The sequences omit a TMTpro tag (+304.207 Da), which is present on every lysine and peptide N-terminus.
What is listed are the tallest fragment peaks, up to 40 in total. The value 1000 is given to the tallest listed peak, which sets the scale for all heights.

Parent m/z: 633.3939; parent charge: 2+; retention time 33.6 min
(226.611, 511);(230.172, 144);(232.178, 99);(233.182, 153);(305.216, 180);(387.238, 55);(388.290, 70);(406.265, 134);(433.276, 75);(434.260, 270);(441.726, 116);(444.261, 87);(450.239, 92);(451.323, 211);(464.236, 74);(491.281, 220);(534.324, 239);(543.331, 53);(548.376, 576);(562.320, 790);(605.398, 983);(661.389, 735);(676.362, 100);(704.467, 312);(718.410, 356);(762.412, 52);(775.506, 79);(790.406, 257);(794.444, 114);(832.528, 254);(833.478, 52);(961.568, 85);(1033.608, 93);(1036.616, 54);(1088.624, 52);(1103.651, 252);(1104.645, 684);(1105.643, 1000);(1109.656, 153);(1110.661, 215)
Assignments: 305.216 = cleaved tag, 406.265 = a1, 434.260 = b1, 451.323 = y1, 491.281 = b2, 534.324 = a3, 548.376 = y2, 562.320 = b3, 605.398 = y3, 661.389 = b4, 704.467 = y4, 718.410 = b5, 775.506 = y5, 832.528 = y6
Best hit: EGAVGPK - high
Calculated mass: 1264.7636 Da
Precursor mass error: +7.6 ppm
Protein match: Netrin-G2 (Ntng2, Q8R4F1)
Location: 491-497
Organism: Mus musculus
Residues the ladder does not order: none

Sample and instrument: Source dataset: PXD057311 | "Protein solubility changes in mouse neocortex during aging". The sample analysed here came from Mus musculus. Digested with trypsin. Acquired on Orbitrap Exploris 480 with HCD.